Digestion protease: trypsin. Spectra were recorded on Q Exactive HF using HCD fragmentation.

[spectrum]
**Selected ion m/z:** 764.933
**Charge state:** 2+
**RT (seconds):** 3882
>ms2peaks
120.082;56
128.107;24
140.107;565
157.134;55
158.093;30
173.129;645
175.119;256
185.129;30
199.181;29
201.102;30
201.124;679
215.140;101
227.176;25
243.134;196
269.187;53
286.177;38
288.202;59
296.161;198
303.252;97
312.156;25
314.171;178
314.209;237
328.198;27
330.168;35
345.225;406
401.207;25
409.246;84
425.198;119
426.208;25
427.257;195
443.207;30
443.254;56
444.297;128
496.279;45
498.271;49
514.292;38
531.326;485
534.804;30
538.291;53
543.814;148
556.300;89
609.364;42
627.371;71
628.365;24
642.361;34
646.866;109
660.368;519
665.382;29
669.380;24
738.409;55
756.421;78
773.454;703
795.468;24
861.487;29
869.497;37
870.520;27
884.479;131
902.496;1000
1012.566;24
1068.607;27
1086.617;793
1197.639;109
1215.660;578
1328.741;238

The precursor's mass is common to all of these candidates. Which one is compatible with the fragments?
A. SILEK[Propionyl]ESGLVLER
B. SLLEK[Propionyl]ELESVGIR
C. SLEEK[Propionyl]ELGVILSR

Candidate B. Tally of matched b and y ions: 12 for A, 18 for B and 4 for C.

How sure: 90%
Labelled peaks:
mz,ion
902.496,y8
1086.617,y9
773.454,y7
201.124,b2
173.129,a2
1215.660,y10
660.368,y6
531.326,y5
345.225,y3
175.119,y1
1328.741,y11
314.209,b3
296.161,internal EK[Propionyl]-H2O
243.134,internal LE
427.257,internal LEK[Propionyl]
314.171,internal EK[Propionyl]
543.814,y9^2
884.479,y8-H2O
444.297,y4
1197.639,y10-H2O
215.140,internal LE-CO
556.300,internal LEK[Propionyl]E
409.246,internal LEK[Propionyl]-H2O
756.421,b6
627.371,b5
288.202,y2
443.254,b4
738.409,b6-H2O
609.364,b5-H2O
286.177,internal EK[Propionyl]-CO
869.497,b7
330.168,internal LES
642.361,y6-H2O
158.093,y1-NH3
534.804,y9-H2O^2
199.181,internal LL-CO
328.198,y3-NH3
1068.607,y9-H2O
312.156,internal LES-H2O
227.176,internal LL